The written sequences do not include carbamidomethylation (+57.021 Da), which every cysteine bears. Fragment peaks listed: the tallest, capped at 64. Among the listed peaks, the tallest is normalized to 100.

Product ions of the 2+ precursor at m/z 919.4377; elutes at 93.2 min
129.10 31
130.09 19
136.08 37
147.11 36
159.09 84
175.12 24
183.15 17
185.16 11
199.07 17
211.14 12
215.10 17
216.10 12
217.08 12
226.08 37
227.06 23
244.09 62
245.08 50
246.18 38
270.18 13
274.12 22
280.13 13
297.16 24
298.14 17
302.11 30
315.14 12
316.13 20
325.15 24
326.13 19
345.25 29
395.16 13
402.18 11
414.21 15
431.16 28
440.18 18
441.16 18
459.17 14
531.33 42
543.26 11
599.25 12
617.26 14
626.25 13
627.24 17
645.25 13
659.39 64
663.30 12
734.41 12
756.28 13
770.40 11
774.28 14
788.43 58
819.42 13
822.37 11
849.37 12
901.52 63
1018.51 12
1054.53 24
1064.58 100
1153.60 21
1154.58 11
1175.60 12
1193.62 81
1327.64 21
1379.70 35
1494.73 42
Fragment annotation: 129.10: y1-H2O, 130.09: y1-NH3, 136.08: immonium Y, 147.11: y1, 159.09: immonium W, 215.10: internal N[+0.9840]V, 217.08: a2, 227.06: b2-H2O, 245.08: b2, 246.18: y2, 274.12: internal DW-CO, 302.11: internal DW, 315.14: internal GAW, 316.13: internal WE, 326.13: b3-H2O, 345.25: y3, 414.21: internal GAWV, 431.16: internal DWE, 441.16: b4-H2O, 531.33: y4, 617.26: a5, 627.24: b5-H2O, 645.25: b5, 659.39: y6, 788.43: y7, 901.52: y8, 1064.58: y9, 1193.62: y10, 1379.70: y11, 1494.73: y12
Best candidate: EN[+0.9840]VDWEYLEGAWVVK
Match confidence: 0.65
Measured neutral mass: 1836.861 Da

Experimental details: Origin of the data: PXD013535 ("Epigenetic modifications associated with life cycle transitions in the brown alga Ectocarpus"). This sample is of Ectocarpus siliculosus origin. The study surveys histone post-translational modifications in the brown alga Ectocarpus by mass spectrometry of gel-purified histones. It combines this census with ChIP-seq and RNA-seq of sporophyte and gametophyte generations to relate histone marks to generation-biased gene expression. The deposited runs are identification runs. Experimental condition: strain: Ec32; material: histones from isolated nuclei; extract: acid-extracted histones, SDS-PAGE gel band, protease digest. Protein digestion was performed with trypsin. The measurements used Q Exactive HF-X as the mass spectrometer and HCD for fragmentation.